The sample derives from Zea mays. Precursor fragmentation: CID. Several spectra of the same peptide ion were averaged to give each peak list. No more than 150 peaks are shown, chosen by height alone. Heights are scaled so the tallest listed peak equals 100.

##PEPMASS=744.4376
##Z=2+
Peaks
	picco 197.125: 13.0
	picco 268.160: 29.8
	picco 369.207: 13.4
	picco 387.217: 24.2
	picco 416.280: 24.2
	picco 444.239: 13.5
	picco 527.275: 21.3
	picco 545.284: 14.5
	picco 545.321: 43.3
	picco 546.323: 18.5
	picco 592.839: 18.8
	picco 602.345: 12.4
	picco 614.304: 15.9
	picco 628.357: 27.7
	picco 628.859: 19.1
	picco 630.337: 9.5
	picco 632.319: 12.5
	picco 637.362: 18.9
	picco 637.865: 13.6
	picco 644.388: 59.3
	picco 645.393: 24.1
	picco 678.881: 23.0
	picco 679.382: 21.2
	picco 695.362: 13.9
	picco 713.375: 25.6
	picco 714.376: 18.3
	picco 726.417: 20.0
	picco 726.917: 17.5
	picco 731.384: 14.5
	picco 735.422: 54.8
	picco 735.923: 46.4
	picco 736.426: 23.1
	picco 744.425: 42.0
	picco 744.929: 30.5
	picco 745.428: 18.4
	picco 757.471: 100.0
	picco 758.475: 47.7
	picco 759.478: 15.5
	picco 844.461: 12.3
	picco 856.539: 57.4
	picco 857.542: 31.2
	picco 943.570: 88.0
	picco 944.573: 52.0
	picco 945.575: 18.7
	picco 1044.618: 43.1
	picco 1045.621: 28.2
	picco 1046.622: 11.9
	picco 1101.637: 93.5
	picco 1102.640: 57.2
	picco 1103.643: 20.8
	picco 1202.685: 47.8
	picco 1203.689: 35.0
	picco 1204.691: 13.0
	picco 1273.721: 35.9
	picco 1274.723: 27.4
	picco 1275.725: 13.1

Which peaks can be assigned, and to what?
416.28,y4
545.32,y5
644.39,y6
757.47,y7
856.54,y8
1044.62,y10
1101.64,y11
1202.69,y12
1273.72,y13
637.36,y13²⁺
387.22,b4
444.24,b5
545.28,b6
632.32,b7
731.38,b8
844.46,b9
592.84,y12-H2O²⁺
628.36,y13-H2O²⁺
678.88,y14-H2O²⁺
197.13,b2-H2O
268.16,b3-H2O
369.21,b4-H2O
527.28,b6-H2O
614.30,b7-H2O
713.38,b8-H2O
735.42,prec-H2O²⁺
744.43,prec²⁺
546.32,y5 iso1
628.86,y13-H2O²⁺ iso1
637.87,y13²⁺ iso1
645.39,y6 iso1
679.38,y14-H2O²⁺ iso1
714.38,b8-H2O iso1
735.92,prec-H2O²⁺ iso1
736.43,prec-H2O²⁺ iso2
744.93,prec²⁺ iso1
745.43,prec²⁺ iso2
758.48,y7 iso1
759.48,y7 iso2
857.54,y8 iso1
1045.62,y10 iso1
1046.62,y10 iso2
1102.64,y11 iso1
1103.64,y11 iso2
1203.69,y12 iso1
1204.69,y12 iso2
1274.72,y13 iso1
1275.73,y13 iso2

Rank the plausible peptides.
LTATGTSVLVEGVIK (confidence 0.99)

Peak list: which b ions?
b4, b5, b6, b7, b8 and b9.

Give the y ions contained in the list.
y4, y5, y6, y7, y8, y10, y11, y12 and y13.

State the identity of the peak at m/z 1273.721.
Ion y13 is the peak at m/z 1273.721: the last 13 residues (ATGTSVLVEGVIK), charge 1+.

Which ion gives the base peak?
m/z 757.471 is y7: the last 7 residues (LVEGVIK), charge 1+.